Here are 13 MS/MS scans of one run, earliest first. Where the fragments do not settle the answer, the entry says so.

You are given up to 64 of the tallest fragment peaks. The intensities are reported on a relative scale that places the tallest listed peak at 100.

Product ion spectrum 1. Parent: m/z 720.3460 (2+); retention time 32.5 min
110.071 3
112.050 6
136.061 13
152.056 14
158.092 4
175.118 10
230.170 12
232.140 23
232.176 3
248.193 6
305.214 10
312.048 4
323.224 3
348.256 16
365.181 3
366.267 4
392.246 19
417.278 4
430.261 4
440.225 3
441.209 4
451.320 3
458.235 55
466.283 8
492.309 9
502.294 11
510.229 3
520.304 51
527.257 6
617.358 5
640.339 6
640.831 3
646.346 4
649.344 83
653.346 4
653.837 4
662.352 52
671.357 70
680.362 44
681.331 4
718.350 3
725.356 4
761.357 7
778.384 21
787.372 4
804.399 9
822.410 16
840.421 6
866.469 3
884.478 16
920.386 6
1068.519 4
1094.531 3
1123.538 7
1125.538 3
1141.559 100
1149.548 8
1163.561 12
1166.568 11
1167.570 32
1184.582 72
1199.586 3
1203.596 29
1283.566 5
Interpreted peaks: 158.092 y1-NH3, 175.118 y1, 232.140 y2, 305.214 whole tag, 392.246 b1, 440.225 y4-H2O, 441.209 y4-NH3, 458.235 y4, 492.309 a2, 502.294 b2-H2O, 520.304 b2, 527.257 y5-H3PO4, 617.358 b3, 671.357 p-H3PO4++, 725.356 y7-H3PO4, 822.410 y8-H3PO4, 884.478 b6-H3PO4, 920.386 y8
ID: [TMTpro]-SQPPTS[Phospho]PEGR
ID confidence: 0.98
PTMs: a TMTpro tag on the N-terminus and phosphorylation on S6
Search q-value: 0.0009

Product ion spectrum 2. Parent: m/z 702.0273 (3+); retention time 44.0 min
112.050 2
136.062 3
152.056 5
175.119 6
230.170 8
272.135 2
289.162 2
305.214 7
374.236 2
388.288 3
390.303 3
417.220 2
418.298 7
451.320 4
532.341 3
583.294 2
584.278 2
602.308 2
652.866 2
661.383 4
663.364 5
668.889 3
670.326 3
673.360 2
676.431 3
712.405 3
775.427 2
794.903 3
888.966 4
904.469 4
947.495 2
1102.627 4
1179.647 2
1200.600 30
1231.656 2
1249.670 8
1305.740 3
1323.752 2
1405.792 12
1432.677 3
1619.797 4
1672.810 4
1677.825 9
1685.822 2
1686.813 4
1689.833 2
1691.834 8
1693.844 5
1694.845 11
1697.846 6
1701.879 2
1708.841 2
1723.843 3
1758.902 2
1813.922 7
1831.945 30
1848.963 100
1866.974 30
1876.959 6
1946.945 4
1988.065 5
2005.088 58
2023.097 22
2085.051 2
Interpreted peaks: 175.119 y1, 272.135 y2-NH3, 289.162 y2, 305.214 whole tag, 390.303 a1, 417.220 y3, 418.298 b1, 532.341 b2, 583.294 y5-H2O, 584.278 y5-NH3, 661.383 b3, 668.889 b6++, 670.326 y6-H3PO4, 673.360 y9-H3PO4++, 775.427 b4, 794.903 y11-H3PO4++, 904.469 b5, 1102.627 y7-H3PO4, 1200.600 y7, 1405.792 b7-H3PO4
ID: [TMTpro]-INENEK[TMTpro]S[Phospho]PSQNR
ID confidence: 0.75
Next best: [TMTpro]-INENEK[TMTpro]SPS[Phospho]QNR [0.20]

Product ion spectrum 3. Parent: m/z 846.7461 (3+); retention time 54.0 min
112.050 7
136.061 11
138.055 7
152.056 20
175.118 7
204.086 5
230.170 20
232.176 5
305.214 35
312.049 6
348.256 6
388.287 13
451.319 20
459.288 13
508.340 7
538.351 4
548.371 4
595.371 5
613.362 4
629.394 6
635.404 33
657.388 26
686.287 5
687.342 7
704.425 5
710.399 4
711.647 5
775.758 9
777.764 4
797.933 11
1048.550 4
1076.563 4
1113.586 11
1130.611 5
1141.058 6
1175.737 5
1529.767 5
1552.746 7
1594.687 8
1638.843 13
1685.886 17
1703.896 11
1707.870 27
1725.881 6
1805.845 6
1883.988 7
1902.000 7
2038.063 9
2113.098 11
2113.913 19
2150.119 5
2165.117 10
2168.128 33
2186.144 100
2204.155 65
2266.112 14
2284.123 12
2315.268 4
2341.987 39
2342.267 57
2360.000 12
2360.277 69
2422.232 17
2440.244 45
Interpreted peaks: 305.214 whole tag, 451.319 y1, 459.288 b2, 538.351 y2, 629.394 a4, 635.404 y3, 657.388 b4, 704.425 y4-H3PO4, 1113.586 b9, 1638.843 b15-H3PO4, 1805.845 b16-H3PO4
ID: [TMTpro]-PGPTPSGTNVGSS[Phospho]GRS[Phospho]PSK[TMTpro]
ID confidence: 0.45
Next best: [TMTpro]-PGPTPSGTNVGS[Phospho]SGRS[Phospho]PSK[TMTpro] [0.30]; [TMTpro]-PGPTPS[Phospho]GTNVGSSGRS[Phospho]PSK[TMTpro] [0.05]; [TMTpro]-PGPTPSGTNVGS[Phospho]S[Phospho]GRSPSK[TMTpro] [0.05]

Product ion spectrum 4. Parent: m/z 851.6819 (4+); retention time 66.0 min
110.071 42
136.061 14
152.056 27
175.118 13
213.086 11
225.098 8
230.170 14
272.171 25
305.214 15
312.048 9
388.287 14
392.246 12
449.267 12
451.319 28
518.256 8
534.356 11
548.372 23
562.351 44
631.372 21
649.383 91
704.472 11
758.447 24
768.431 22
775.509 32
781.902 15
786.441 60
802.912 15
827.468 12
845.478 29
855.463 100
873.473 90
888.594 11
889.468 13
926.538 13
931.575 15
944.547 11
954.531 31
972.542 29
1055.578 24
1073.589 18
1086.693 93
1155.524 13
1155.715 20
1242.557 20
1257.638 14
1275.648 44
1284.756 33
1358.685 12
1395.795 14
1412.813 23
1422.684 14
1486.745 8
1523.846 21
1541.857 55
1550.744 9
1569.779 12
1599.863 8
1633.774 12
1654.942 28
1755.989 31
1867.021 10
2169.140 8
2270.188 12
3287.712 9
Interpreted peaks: 110.071 Imm-H, 175.118 y1, 225.098 internal SH, 272.171 y2, 305.214 whole tag, 392.246 b1, 449.267 b2, 534.356 a3, 562.351 b3, 631.372 b4-H2O, 649.383 b4, 704.472 y3, 758.447 a5, 768.431 b5-H2O, 775.509 y4, 786.441 b5, 845.478 a6, 855.463 b6-H2O, 873.473 b6, 888.594 y5, 944.547 a7, 954.531 b7-H2O, 972.542 b7, 1055.578 b8-H2O, 1073.589 b8, 1086.693 y7, 1155.715 y8-H3PO4, 1257.638 b10-H2O, 1275.648 b10, 1284.756 y9-H3PO4, 1358.685 b11-CH4SO, 1412.813 y10-H3PO4, 1422.684 b11, 1486.745 b12-CH4SO, 1541.857 y11-H3PO4, 1550.744 b12, 1633.774 b13-H2O, 1654.942 y12-H3PO4, 1755.989 y13-H3PO4
ID: [TMTpro]-SGISHSVTSDM[Oxidation]QTIEQES[Phospho]PTLAK[TMTpro]PR
ID confidence: 0.99
PTMs: a TMTpro tag on the N-terminus, oxidation on M11, phosphorylation on S18 and a TMTpro tag on K23

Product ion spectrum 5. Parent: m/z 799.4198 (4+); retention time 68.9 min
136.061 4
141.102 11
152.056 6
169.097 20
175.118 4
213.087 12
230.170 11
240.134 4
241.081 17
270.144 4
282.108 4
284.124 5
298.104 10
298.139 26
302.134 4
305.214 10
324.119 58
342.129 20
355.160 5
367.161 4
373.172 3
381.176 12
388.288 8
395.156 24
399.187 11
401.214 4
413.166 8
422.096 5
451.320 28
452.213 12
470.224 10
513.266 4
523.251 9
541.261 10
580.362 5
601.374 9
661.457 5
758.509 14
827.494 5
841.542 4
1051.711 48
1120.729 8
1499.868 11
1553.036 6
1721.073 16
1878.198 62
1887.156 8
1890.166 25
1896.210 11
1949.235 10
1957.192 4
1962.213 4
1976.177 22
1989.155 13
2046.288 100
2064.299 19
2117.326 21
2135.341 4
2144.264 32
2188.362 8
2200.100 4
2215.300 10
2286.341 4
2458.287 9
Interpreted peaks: 141.102 internal AP-CO, 169.097 internal AP, 240.134 internal APA, 241.081 b2-H3PO4, 270.144 internal TAP, 284.124 internal ETA-H2O, 298.139 internal PAE, 302.134 internal ETA, 305.214 whole tag, 342.129 b3-H3PO4, 373.172 internal AETA, 399.187 internal ETAP, 413.166 b4-H3PO4, 422.096 b3-H2O, 451.320 y1, 470.224 internal PAETA, 541.261 internal PAETAA, 841.542 y7-H3PO4++, 1051.711 y4, 1120.729 y5-H3PO4, 1553.036 y6-H3PO4, 1878.198 y9-H3PO4, 1949.235 y10-H3PO4, 1976.177 y9, 2046.288 y11-H3PO4, 2117.326 y12-H3PO4, 2144.264 y11, 2188.362 y13-H3PO4, 2215.300 y12, 2286.341 y13
ID: [Acetyl]-S[Phospho]ETAPAETAAPAPVEK[TMTpro]S[Phospho]PAK[TMTpro]K[TMTpro]
ID confidence: 0.90
Next best: [Acetyl]-SET[Phospho]APAETAAPAPVEK[TMTpro]S[Phospho]PAK[TMTpro]K[TMTpro] [0.05]
PTMs: acetylation on the N-terminus, phosphorylation on S1, a TMTpro tag on K16, phosphorylation on S17, a TMTpro tag on K20 and a TMTpro tag on K21

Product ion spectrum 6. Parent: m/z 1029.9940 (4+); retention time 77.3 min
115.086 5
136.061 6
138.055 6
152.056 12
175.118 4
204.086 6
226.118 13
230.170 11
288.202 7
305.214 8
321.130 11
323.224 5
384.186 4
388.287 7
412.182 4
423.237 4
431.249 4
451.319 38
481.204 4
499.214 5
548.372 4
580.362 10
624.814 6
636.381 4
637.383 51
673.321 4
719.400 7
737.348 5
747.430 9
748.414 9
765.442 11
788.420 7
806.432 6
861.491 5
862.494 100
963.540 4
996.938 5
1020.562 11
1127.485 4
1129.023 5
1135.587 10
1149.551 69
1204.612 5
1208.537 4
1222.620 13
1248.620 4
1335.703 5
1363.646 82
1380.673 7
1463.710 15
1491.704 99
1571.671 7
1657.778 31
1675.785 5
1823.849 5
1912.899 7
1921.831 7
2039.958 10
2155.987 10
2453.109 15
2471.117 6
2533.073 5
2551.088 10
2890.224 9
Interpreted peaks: 226.118 internal QP, 305.214 whole tag, 384.186 internal GTPQ, 412.182 internal PQGE, 423.237 y5-NH3++, 451.319 y1, 580.362 y2, 624.814 b8++, 637.383 y3, 673.321 b9-H2O++, 719.400 b3, 737.348 b10-H2O++, 747.430 y4-H2O, 748.414 y4-NH3, 765.442 y4, 788.420 b4-H2O, 806.432 b4, 862.494 y5, 963.540 y6, 996.938 b15-H2O++, 1020.562 y7, 1127.485 b17++, 1129.023 b18-H3PO4++, 1135.587 y8, 1149.551 b7, 1204.612 y9-H2O, 1222.620 y9, 1248.620 b8, 1335.703 y10, 1363.646 b9, 1463.710 a10, 1491.704 b10, 1657.778 b12-H2O, 1675.785 b12, 1912.899 b15-H3PO4, 1921.831 b14-H2O, 2155.987 b17-H3PO4
ID: [TMTpro]-REESPMDVDQPSPS[Phospho]AQDTQSIVISDGTPQGEK[TMTpro]
ID confidence: 0.50
Next best: [TMTpro]-REESPMDVDQPS[Phospho]PSAQDTQSIVISDGTPQGEK[TMTpro] [0.45]

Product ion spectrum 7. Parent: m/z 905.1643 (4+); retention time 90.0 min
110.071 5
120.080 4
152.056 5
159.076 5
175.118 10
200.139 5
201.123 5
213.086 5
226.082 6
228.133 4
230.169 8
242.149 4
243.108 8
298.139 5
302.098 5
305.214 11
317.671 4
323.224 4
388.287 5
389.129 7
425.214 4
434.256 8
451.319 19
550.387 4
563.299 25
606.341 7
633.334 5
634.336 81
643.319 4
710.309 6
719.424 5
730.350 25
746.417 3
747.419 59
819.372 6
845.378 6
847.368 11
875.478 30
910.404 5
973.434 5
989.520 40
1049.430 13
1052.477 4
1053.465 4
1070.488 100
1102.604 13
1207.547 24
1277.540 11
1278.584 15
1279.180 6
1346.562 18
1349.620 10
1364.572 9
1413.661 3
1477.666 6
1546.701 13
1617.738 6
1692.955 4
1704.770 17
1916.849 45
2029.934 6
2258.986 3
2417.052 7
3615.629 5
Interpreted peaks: 110.071 Imm-H, 120.080 Imm-F, 159.076 internal SA, 175.118 y1, 200.139 internal NI-CO, 201.123 internal IS, 213.086 internal PD, 228.133 internal NI, 242.149 internal LQ, 243.108 internal QN, 302.098 internal ADD, 305.214 whole tag, 389.129 internal SADD, 425.214 y3, 434.256 b1, 563.299 b2, 606.341 a3, 634.336 b3, 643.319 y5, 719.424 a4, 730.350 y6, 747.419 b4, 845.378 y7, 875.478 b5, 910.404 y17-H3PO4++, 973.434 y8, 989.520 b6, 1052.477 y9-H2O, 1053.465 y9-NH3, 1070.488 y9, 1102.604 b7, 1207.547 y10, 1278.584 y11, 1349.620 y12, 1546.701 y14-H3PO4, 1617.738 y15-H3PO4, 1704.770 y16-H3PO4, 1916.849 y18-H3PO4, 2029.934 y19-H3PO4
ID: [TMTpro]-EEALQNISADDLPDSAS[Phospho]QAAHPQDSAFSYR
ID confidence: 0.95
PTMs: a TMTpro tag on the N-terminus and phosphorylation on S17

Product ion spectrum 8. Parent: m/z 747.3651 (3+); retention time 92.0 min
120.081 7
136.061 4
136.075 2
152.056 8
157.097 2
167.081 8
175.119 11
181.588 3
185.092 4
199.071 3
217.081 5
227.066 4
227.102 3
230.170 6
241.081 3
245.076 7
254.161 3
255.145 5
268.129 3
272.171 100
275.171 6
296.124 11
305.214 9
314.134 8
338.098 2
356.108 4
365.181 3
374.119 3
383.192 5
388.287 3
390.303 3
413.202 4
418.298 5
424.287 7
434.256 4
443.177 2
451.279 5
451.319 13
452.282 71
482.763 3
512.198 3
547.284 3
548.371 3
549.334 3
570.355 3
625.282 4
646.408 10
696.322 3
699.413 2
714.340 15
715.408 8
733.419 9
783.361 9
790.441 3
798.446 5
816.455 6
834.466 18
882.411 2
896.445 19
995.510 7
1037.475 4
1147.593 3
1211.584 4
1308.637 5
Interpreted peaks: 120.081 Imm-F, 157.097 internal PS-CO, 167.081 internal PS-H2O, 175.119 y1, 185.092 internal PS, 199.071 internal SE-H2O, 217.081 internal SE, 227.066 internal ED-H2O, 245.076 internal ED, 254.161 y2-H2O, 255.145 y2-NH3, 272.171 y2, 296.124 internal PSE-H2O, 305.214 whole tag, 314.134 internal PSE, 383.192 internal PPST, 413.202 internal PSEV, 424.287 a1, 443.177 internal PTED, 452.282 b1, 549.334 b2, 714.340 y6, 715.408 b4-H2O, 733.419 b4, 783.361 y7-H3PO4, 816.455 b5-H2O, 834.466 b5, 896.445 y8-H3PO4, 995.510 y9-H3PO4, 1147.593 b8, 1211.584 y11-H3PO4, 1308.637 y12-H3PO4
ID: [TMTpro]-FPPSTPSEVLS[Phospho]PTEDPR
ID confidence: 0.99
PTMs: a TMTpro tag on the N-terminus and phosphorylation on S11

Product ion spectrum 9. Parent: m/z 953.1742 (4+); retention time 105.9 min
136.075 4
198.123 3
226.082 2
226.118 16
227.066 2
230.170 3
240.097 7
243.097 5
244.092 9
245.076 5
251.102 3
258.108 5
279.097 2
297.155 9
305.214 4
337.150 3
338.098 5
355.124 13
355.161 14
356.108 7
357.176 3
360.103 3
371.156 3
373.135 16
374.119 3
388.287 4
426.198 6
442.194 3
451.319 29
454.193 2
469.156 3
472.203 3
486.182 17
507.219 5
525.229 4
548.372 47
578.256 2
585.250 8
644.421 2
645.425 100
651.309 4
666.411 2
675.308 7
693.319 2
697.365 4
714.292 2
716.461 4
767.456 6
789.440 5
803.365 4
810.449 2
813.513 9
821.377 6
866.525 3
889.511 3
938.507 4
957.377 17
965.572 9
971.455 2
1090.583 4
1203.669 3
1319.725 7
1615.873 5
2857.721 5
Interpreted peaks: 136.075 Imm-Y, 198.123 internal PQ-CO, 226.118 internal PQ, 227.066 internal DE-H2O, 240.097 internal EQ-H2O, 243.097 b2, 244.092 internal QD, 245.076 internal DE, 251.102 internal DY-CO, 258.108 internal EQ, 279.097 internal DY, 297.155 internal PQA, 305.214 whole tag, 337.150 internal EPQ-H2O, 355.124 internal EQD-H2O, 355.161 internal EPQ, 356.108 internal EDE-H2O, 357.176 internal NEL, 360.103 internal DED, 371.156 b3, 373.135 internal EQD, 374.119 internal EDE, 426.198 internal EPQA, 442.194 internal PQES, 451.319 y1, 469.156 b4-NH3, 472.203 internal EQDV, 486.182 b4, 548.372 y2, 585.250 b5, 645.425 y3, 651.309 internal PQAPQE, 714.292 b6, 716.461 y4, 813.513 y5, 957.377 b8
ID: [Acetyl]-AEQDVENELLDYDEDEEPQAPQEST[Phospho]PAPPK[TMTpro]
ID confidence: 0.50
Next best: [Acetyl]-AEQDVENELLDYDEDEEPQAPQES[Phospho]TPAPPK[TMTpro] [0.35]; [Acetyl]-AEQDVENELLDY[Phospho]DEDEEPQAPQESTPAPPK[TMTpro] [0.10]

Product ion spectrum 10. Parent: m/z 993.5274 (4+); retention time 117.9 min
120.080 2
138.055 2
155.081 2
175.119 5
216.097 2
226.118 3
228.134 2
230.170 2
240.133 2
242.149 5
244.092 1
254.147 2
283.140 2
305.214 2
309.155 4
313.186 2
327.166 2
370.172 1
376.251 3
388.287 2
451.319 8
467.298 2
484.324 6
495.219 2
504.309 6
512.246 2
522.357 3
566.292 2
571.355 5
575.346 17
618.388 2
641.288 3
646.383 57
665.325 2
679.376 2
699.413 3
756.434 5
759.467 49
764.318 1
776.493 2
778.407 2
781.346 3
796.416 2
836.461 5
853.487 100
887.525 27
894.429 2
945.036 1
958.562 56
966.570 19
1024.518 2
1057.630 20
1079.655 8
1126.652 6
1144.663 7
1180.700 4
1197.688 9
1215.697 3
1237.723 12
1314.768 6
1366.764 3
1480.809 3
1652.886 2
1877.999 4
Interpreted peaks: 155.081 internal PG, 175.119 y1, 216.097 internal QS, 226.118 internal PGA, 228.134 internal VQ, 242.149 internal LQ, 244.092 internal NE, 283.140 internal PGQ, 305.214 whole tag, 313.186 internal ALQ, 327.166 internal PGAT, 370.172 internal PGQS, 376.251 b1, 467.298 y4-NH3, 484.324 y4, 504.309 b2, 512.246 internal PGATAN, 566.292 internal PGQSPV, 571.355 y5, 575.346 b3, 618.388 a4, 646.383 b4, 699.413 y6, 756.434 y7, 759.467 b5, 836.461 y8-NH3, 853.487 y8, 887.525 b6, 958.562 b7, 966.570 y9, 1057.630 b8, 1079.655 y10, 1126.652 b9-H2O, 1144.663 b9, 1180.700 y11, 1197.688 b10-H2O, 1215.697 b10, 1237.723 y12, 1314.768 b11, 1366.764 y13, 1480.809 y14, 1652.886 y16, 1877.999 y19
ID: [TMTpro]-AQAALQAVSAVQSGNLS[Phospho]LPGATANEGTLLPGQSPVLR
ID confidence: 0.55
Next best: [TMTpro]-AQAALQAVSAVQS[Phospho]GNLSLPGATANEGTLLPGQSPVLR [0.45]

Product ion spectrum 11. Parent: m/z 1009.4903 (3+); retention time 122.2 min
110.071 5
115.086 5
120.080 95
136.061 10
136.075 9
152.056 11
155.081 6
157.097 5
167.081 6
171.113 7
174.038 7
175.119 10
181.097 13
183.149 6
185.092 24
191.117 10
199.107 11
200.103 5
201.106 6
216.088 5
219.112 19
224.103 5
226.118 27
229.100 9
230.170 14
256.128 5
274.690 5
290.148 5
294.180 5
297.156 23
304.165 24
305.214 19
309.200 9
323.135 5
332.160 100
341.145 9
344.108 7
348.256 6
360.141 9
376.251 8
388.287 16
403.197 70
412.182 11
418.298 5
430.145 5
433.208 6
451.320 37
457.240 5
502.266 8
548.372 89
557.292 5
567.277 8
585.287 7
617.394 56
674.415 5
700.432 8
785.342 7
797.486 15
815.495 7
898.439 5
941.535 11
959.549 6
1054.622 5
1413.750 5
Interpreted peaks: 120.080 Imm-F, 157.097 a2, 167.081 b2-H2O, 171.113 internal AV, 181.097 internal PT-H2O, 185.092 b2, 191.117 internal AF-CO, 199.107 internal PT, 200.103 internal QA, 201.106 internal PM-CO, 219.112 internal AF, 226.118 internal PQ, 229.100 internal PM, 274.690 y2++, 290.148 internal AFA, 297.156 internal PQA, 304.165 a3, 305.214 whole tag, 309.200 y3-H3PO4++, 332.160 b3, 341.145 internal DPQ, 360.141 internal PMM, 403.197 b4, 412.182 internal DPQA, 433.208 internal FAVD, 451.320 y1, 457.240 y5++, 502.266 b5, 548.372 y2, 585.287 internal PTLGSE, 617.394 y3-H3PO4, 815.495 y5-H3PO4, 959.549 y7-H3PO4
ID: [Acetyl]-AAFAVDPQAPTLGSEPMMLGSPTS[Phospho]PK[TMTpro]
ID confidence: 0.90
PTMs: acetylation on the N-terminus, phosphorylation on S24 and a TMTpro tag on K26
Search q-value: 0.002

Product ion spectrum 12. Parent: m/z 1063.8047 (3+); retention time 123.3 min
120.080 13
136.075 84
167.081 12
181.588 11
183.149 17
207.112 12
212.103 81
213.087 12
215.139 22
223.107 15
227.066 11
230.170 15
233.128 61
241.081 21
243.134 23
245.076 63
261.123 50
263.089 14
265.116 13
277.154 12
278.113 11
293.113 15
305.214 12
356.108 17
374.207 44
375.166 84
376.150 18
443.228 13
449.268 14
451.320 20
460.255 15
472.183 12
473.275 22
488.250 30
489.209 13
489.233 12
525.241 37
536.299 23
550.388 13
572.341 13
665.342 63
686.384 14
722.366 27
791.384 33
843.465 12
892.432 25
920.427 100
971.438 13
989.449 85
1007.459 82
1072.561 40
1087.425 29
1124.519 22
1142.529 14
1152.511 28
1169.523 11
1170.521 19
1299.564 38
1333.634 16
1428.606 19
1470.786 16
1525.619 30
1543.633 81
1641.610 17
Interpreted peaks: 136.075 Imm-Y, 245.076 y2-H2O, 263.089 y2, 305.214 whole tag, 374.207 internal PYL, 375.166 internal PNY, 376.150 internal DPY, 449.268 b2, 473.275 internal PYLV, 488.250 internal PNYL, 489.209 internal NPNY, 489.233 internal DPYL, 536.299 b3, 572.341 internal PYLVV, 665.342 b4, 686.384 internal PYLVVN, 722.366 b5, 791.384 b6-H3PO4, 920.427 b7-H3PO4, 1007.459 b8-H3PO4, 1087.425 b8-H2O, 1170.521 b9-H3PO4, 1299.564 b10-H3PO4, 1428.606 b11-H3PO4, 1543.633 b12-H3PO4, 1641.610 b12
ID: [TMTpro]-GSSEGS[Phospho]ESYEEDPYLVVNPNYLLED
ID confidence: 0.95
PTMs: a TMTpro tag on the N-terminus and phosphorylation on S6
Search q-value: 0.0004

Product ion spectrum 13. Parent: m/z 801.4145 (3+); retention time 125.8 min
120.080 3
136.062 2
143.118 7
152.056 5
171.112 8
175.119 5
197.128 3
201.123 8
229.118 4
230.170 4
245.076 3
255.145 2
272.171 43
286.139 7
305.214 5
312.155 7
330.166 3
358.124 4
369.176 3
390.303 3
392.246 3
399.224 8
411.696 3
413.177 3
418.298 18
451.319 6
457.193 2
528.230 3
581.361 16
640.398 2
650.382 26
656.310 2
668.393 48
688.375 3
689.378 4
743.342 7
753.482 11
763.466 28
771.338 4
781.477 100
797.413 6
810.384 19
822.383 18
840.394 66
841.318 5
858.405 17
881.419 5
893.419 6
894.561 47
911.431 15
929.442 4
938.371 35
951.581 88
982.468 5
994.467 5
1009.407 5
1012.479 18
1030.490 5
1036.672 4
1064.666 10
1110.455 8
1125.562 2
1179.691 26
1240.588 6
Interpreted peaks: 143.118 internal LG-CO, 171.112 internal LG, 175.119 y1, 201.123 internal SL, 229.118 internal ID, 255.145 y2-NH3, 272.171 y2, 286.139 internal GID, 305.214 whole tag, 312.155 internal DLT-H2O, 330.166 internal DLT, 390.303 a1, 399.224 internal LGID, 413.177 internal PSNN, 418.298 b1, 581.361 b2, 640.398 a3, 650.382 b3-H2O, 656.310 y6-H3PO4, 668.393 b3, 743.342 y7-H3PO4, 753.482 a4, 763.466 b4-H2O, 781.477 b4, 840.394 y8-H3PO4, 841.318 y7, 894.561 b5, 911.431 y17++, 938.371 y8, 951.581 b6, 1009.407 y9, 1012.479 y10-H3PO4, 1036.672 a7, 1064.666 b7, 1110.455 y10, 1125.562 y11-H3PO4, 1179.691 b8, 1240.588 y12-H3PO4
ID: [TMTpro]-LYSLLGIDLTAPSNNSS[Phospho]PR
ID confidence: 0.90
Next best: [TMTpro]-LYSLLGIDLTAPSNNS[Phospho]SPR [0.05]
PTMs: a TMTpro tag on the N-terminus and phosphorylation on S17

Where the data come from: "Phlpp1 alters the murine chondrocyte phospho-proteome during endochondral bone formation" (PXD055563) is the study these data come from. Species sampled: Mus musculus. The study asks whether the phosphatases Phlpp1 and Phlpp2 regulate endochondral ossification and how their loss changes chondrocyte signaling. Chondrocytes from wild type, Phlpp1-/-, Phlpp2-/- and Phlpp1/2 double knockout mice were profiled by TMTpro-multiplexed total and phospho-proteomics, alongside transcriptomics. Recorded for this sample: material: chondrocytes; extract: phosphopeptide enriched (Fe-NTA); fraction: 07. Enzymatic digestion was performed using trypsin. Instrument: Orbitrap Fusion Lumos.